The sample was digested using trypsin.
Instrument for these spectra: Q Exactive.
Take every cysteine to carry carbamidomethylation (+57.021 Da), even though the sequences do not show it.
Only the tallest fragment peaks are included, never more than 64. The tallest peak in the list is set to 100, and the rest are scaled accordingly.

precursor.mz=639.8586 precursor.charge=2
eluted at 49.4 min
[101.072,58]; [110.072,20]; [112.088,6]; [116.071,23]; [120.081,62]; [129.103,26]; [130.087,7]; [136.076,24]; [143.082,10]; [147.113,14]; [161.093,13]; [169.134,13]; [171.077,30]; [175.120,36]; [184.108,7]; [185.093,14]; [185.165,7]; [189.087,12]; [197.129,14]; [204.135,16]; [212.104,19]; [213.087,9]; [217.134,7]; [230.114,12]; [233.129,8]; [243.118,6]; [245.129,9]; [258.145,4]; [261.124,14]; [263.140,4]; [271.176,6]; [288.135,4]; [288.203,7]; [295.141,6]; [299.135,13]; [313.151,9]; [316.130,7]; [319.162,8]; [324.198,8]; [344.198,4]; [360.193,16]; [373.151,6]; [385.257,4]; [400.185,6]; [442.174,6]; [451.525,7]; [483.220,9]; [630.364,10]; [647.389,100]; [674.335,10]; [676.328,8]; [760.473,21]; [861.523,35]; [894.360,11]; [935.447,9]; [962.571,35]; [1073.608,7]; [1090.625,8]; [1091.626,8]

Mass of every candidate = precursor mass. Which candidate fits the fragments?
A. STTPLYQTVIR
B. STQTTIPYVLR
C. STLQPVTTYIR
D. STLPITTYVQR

B - STQTTIPYVLR. Matched b and y ions stand at 4 for A, 9 for B, 4 for C and 3 for D.

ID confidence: 99%
Assigned peaks:
| m/z | ion |
|---|---|
| 647.389 | y5 |
| 101.072 | Q immonium |
| 175.120 | y1 |
| 861.523 | y7 |
| 962.571 | y8 |
| 171.077 | b2-H2O |
| 136.076 | Y immonium |
| 760.473 | y6 |
| 212.104 | int TQ-H2O |
| 360.193 | int PYV |
| 261.124 | int PY |
| 161.093 | a2 |
| 299.135 | b3-H2O |
| 230.114 | int TQ |
| 189.087 | b2 |
| 630.364 | y5-NH3 |
| 1091.626 | y9 M+1 |
| 1090.625 | y9 |
| 324.198 | y5²⁺ |
| 233.129 | int PY-CO |
| 288.203 | y2 |
| 1073.608 | y9-NH3 |
| 271.176 | y2-NH3 |
| 400.185 | b4-H2O |
| 112.088 | R-NH3 immonium |
| 263.140 | int YV |